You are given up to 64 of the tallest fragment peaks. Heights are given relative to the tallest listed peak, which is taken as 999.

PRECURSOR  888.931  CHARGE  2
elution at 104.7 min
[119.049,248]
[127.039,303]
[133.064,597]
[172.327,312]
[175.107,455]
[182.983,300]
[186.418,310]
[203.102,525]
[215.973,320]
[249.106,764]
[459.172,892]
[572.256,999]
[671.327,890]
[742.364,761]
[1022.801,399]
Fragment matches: 249.106 -> y2 +TE, 459.172 -> b4, 572.256 -> b5 +L, 671.327 -> b6 +V, 742.364 -> b7 +A, 175.107 -> TT-CO internal, 203.102 -> TT internal
Top hit: DDVELVAVNDPFITTE (prob. 90%)
PTMs: none | Theoretical neutral mass: 1775.8465 Da | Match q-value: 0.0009 | Observed mass: 1775.847 Da

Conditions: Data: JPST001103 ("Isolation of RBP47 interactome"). The sample was sourced from Arabidopsis thaliana. Leaf extracts immunoprecipitated with anti-GFP magnetic beads (µMACS), on-bead trypsin digestion, stage-tip desalting; nanoLC C18 (Waters BEH, 25 cm) on Orbitrap Eclipse, DDA HCD, label-free iBAQ quantification in MaxQuant. Conditions of this sample: material: leaf; extract: anti-GFP immunoprecipitate, on-bead tryptic digest. Digestion: trypsin.